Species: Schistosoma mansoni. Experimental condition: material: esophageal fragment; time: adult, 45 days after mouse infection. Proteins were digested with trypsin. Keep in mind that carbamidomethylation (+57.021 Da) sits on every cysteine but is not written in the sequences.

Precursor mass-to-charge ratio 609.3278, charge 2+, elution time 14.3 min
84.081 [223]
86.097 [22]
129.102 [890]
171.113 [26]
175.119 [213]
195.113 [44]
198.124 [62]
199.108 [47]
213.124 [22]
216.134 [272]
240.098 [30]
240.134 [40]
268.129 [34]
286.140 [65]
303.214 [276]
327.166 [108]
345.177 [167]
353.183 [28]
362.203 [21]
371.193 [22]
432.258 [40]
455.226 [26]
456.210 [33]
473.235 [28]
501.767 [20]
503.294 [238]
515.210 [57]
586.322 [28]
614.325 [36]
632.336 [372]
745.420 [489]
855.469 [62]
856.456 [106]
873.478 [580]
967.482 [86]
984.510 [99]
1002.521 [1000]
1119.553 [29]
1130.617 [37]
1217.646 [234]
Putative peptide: SKEQLEAEKR - 99%
PTMs: none; Precursor error: -0.1 ppm; Bonds covered: 9 of 9; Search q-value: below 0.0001; Order taken from the database: none
Peak annotations:
84.081 [223] [immonium K-NH3]
86.097 [22] [immonium L/I]
129.102 [890] [?]
171.113 [26] [?]
175.119 [213] [y1]
195.113 [44] [?]
198.124 [62] [b2-H2O]
199.108 [47] [b2-NH3]
213.124 [22] [?]
216.134 [272] [b2]
240.098 [30] [?]
240.134 [40] [?]
268.129 [34] [?]
286.140 [65] [?]
303.214 [276] [y2]
327.166 [108] [b3-H2O]
345.177 [167] [b3]
353.183 [28] [EQL-H2O internal]
362.203 [21] [?]
371.193 [22] [EQL internal]
432.258 [40] [y3]
455.226 [26] [b4-H2O]
456.210 [33] [b4-NH3]
473.235 [28] [b4]
501.767 [20] [y8++]
503.294 [238] [y4]
515.210 [57] [?]
586.322 [28] [b5]
614.325 [36] [y5-H2O]
632.336 [372] [y5]
745.420 [489] [y6]
855.469 [62] [y7-H2O]
856.456 [106] [y7-NH3]
873.478 [580] [y7]
967.482 [86] [?]
984.510 [99] [y8-H2O]
1002.521 [1000] [y8]
1119.553 [29] [?]
1130.617 [37] [y9]
1217.646 [234] [prec]